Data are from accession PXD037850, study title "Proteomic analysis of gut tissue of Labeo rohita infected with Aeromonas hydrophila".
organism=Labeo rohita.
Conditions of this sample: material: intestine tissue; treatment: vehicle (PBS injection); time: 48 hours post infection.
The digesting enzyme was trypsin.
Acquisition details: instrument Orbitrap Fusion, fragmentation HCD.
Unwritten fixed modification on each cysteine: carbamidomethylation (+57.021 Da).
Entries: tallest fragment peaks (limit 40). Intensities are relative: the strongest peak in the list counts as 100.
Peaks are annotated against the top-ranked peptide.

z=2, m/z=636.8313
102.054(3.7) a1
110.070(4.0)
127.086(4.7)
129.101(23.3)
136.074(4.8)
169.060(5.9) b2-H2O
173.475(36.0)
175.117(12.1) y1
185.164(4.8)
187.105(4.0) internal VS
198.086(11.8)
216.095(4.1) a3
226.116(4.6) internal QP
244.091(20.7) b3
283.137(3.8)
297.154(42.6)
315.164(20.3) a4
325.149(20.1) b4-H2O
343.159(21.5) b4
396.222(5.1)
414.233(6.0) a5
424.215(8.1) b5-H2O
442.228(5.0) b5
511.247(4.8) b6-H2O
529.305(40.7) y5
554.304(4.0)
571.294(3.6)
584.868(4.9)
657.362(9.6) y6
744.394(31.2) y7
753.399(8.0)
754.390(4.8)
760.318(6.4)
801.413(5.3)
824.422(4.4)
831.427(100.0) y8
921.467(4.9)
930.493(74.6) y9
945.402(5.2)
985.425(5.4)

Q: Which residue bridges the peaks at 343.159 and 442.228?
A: The residue matching the gap of 99.069 is valine (V), residue mass 99.068.

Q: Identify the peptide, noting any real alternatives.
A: EGGVVSSQPSAVR
Match probability: 99%

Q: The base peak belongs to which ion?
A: You are looking at y8 at m/z 831.427, which corresponds to the last 8 residues (SSQPSAVR), charge 1+.

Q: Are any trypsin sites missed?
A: No site was missed.

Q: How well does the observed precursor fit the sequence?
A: A theoretical m/z of 636.8308 puts the error at +0.8 ppm.